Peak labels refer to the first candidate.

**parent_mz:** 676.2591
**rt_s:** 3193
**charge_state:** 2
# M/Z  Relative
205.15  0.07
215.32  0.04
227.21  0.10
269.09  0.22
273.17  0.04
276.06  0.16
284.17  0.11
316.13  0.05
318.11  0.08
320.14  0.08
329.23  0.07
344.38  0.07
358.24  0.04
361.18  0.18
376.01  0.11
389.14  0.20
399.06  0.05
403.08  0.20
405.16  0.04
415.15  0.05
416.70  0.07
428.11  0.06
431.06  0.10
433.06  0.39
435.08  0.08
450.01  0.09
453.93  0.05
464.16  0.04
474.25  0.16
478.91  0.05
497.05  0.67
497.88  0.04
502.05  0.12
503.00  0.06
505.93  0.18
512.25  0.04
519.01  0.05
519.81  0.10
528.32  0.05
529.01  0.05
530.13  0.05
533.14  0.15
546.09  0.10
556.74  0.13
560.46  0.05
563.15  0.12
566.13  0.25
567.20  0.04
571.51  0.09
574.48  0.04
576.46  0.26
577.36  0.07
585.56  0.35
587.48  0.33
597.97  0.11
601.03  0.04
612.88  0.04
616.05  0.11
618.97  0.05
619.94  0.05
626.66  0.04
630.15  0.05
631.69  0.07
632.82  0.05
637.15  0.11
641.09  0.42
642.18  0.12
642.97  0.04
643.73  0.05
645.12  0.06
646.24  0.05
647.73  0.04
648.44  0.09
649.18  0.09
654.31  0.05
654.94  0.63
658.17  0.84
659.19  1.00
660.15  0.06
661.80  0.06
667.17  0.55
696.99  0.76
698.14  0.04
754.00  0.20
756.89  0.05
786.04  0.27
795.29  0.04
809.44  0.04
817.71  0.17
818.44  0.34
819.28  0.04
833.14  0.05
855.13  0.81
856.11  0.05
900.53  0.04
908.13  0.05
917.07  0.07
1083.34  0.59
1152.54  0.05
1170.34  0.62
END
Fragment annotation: y(2) = 269.09 | y(3) = 497.05 | y(4) = 597.97 | y(5) = 654.94 | y(6) = 786.04 | y(7) = 917.07 | b(2) = 320.14 | b(3) = 435.08 | b(4) = 566.13 | b(5) = 696.99 | b(6) = 754.00 | b(7) = 855.13 | b(8) = 1083.34 | b(9) = 1170.34 | b(9)²⁺ = 585.56 | y(3)-H2O = 478.91 | y(5)-H2O = 637.15 | parent-H2O²⁺ = 667.17 | y(3) isotope = 497.88 | b(4) isotope = 567.20 | b(5) isotope = 698.14 | b(7) isotope = 856.11
Top hit: RYDMMGTC(+125.05)SY (prob. 0.99)
Calculated monoisotopic mass: 1350.5043 Da
Error: -0.5 ppm
Share of listed intensity explained: 42%
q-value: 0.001
From protein: Mucin-2 (Fcgbp, E9Q9C6)
Cleavage: one end was not made by the enzyme

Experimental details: Cleaved with trypsin. Acquisition details: instrument Orbitrap Fusion Lumos, fragmentation CID. Fragment tolerance: 0.5 m/z.